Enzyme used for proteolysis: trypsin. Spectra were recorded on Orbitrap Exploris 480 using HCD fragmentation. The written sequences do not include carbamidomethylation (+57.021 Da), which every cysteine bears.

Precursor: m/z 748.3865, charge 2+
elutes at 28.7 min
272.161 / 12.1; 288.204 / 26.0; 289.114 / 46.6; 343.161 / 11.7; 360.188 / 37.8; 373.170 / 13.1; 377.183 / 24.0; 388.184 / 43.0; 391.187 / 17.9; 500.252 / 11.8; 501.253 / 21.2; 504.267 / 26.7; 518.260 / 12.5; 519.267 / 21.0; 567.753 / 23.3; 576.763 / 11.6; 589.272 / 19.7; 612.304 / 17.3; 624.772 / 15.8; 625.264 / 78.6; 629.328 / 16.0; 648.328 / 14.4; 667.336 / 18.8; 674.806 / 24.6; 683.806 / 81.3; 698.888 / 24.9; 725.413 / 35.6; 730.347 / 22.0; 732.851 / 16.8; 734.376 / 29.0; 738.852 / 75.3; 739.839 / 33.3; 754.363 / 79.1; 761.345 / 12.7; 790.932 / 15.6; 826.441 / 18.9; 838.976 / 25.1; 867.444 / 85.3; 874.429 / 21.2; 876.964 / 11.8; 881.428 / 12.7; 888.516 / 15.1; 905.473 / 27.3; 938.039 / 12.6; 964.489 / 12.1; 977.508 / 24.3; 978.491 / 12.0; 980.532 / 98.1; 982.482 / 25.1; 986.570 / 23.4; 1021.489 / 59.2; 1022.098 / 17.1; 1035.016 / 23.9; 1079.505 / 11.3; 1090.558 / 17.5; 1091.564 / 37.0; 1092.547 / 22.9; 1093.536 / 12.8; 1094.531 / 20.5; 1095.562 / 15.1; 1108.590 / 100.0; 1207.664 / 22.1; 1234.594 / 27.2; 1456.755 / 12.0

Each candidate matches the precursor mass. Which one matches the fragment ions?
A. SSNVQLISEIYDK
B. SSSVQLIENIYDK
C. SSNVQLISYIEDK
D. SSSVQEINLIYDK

Chosen: C (SSNVQLISYIEDK).

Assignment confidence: very high
Peak labels: y9 = 1108.590, y8 = 980.532, y7 = 867.444, y6 = 754.363, b3 = 289.114, b4 = 388.184, a4 = 360.188, y9-NH3 = 1091.564, y4 = 504.267, y10 = 1207.664, y5 = 667.336, y3 = 391.187, b6-NH3 = 612.304, b6 = 629.328, y3-H2O = 373.170